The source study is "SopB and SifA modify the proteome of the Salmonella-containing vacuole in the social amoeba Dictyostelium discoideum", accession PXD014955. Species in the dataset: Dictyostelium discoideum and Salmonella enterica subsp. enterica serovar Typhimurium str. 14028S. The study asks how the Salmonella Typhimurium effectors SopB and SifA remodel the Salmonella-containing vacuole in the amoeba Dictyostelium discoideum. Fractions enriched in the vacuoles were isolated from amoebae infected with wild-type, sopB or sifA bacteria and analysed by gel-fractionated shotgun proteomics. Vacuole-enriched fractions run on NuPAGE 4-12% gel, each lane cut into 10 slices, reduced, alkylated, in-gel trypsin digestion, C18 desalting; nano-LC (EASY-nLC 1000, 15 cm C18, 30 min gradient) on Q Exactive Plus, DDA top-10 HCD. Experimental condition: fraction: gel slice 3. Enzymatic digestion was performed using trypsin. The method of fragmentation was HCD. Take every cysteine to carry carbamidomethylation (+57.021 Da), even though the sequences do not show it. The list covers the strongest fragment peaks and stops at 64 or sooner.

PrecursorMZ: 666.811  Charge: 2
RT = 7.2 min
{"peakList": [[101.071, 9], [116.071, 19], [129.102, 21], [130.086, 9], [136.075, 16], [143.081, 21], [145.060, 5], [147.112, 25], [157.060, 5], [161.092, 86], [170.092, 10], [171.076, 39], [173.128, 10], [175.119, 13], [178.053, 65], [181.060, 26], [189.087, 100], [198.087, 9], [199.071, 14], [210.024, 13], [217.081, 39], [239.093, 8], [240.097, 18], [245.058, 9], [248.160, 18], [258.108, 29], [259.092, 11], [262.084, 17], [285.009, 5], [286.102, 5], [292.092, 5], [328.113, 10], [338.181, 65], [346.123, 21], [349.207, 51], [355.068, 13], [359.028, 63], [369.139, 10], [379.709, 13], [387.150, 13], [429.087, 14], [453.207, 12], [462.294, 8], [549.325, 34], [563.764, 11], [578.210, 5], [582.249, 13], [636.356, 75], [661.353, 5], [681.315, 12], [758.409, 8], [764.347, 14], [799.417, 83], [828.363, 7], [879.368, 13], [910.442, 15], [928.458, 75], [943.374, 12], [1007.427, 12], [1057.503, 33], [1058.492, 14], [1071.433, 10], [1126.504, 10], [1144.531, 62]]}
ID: TSSEEYSSITTK
Conf.: very strong, 99%
PTMs: none
Molecular formula: C55H89N13O25
Monoisotopic mass: 1331.6093 Da
Share of listed intensity explained: 60%
Neutral mass: 1331.607 Da
Annotated peaks: 147.112 = y1; 248.160 = y2; 349.207 = y3; 462.294 = y4; 549.325 = y5; 636.356 = y6; 799.417 = y7; 928.458 = y8; 1057.503 = y9; 1144.531 = y10; 189.087 = b2; 129.102 = y1-18; 130.086 = y1-17; 910.442 = y8-18; 563.764 = y10-18(2+); 171.076 = b2-18; 258.108 = b3-18; 387.150 = b4-18; 161.092 = a2; 199.071 = internal SE-18; 217.081 = internal SE; 259.092 = internal EE; 328.113 = internal SEE-18; 346.123 = internal SEE; 136.075 = imm(Y)